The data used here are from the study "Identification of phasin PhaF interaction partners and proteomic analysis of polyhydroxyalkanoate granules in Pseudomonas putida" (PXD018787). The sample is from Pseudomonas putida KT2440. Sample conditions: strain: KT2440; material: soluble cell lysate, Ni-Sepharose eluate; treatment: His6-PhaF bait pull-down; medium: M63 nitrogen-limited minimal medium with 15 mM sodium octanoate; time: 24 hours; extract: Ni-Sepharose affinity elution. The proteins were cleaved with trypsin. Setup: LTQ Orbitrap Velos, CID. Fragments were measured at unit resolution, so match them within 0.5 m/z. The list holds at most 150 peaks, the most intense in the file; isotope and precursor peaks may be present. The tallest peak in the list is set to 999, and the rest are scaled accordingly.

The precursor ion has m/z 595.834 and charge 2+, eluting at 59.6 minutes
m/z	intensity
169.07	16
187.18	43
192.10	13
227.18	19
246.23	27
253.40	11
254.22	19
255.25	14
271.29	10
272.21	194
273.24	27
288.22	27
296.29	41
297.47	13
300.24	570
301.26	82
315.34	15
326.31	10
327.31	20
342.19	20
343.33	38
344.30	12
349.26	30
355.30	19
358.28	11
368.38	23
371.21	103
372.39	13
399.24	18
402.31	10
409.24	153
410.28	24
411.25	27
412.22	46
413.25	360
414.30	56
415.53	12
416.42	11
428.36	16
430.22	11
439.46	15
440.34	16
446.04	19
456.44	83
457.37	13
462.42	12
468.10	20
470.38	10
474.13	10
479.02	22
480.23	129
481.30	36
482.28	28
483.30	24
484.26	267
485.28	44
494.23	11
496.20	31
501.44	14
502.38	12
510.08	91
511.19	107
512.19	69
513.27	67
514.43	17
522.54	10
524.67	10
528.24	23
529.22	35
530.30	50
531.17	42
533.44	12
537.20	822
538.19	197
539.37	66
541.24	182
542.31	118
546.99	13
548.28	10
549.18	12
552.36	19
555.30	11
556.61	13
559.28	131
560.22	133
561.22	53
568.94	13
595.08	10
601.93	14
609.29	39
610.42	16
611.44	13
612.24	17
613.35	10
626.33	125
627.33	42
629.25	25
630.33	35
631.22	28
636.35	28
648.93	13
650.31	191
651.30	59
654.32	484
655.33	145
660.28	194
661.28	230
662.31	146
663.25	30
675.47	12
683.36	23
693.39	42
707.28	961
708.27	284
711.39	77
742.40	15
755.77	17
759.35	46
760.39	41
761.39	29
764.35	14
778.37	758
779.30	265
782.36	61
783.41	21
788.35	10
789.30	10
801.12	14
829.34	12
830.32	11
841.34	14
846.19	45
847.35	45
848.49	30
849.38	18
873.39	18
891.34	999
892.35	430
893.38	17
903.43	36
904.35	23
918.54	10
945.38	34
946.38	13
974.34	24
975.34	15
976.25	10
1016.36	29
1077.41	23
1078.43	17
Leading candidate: IWLAGIGAYAR
Conf.: 0.99
Runners-up: none
Mods: none; Matched intensity: 68%; Bonds covered: 8 of 10; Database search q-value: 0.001; Protein: Poly granule-associated protein (PP_5008, Q88D20); Observed mass: 1189.653 Da; Residues the ladder does not order: I1-W2, A10-R11
Matched peaks: 891.34: y9, 707.28: y7, 537.20: y5, 778.37: y8, 300.24: b2, 654.32: b6, 892.35: y9 isotope, 413.25: b3, 708.27: y7 isotope, 484.26: b4, 779.30: y8 isotope, 538.19: y5 isotope, 272.21: a2, 650.31: y6, 541.24: b5, 409.24: y3, 655.33: b6 isotope, 480.23: y4, 626.33: a6, 711.39: b7, 782.36: b8, 651.30: y6 isotope, 414.30: b3 isotope, 485.28: b4 isotope, 693.39: b7-H2O, 481.30: y4 isotope, 945.38: b9, 636.35: b6-H2O, 246.23: y2, 410.28: y3 isotope, 683.36: a7, 783.41: b8 isotope, 946.38: b9 isotope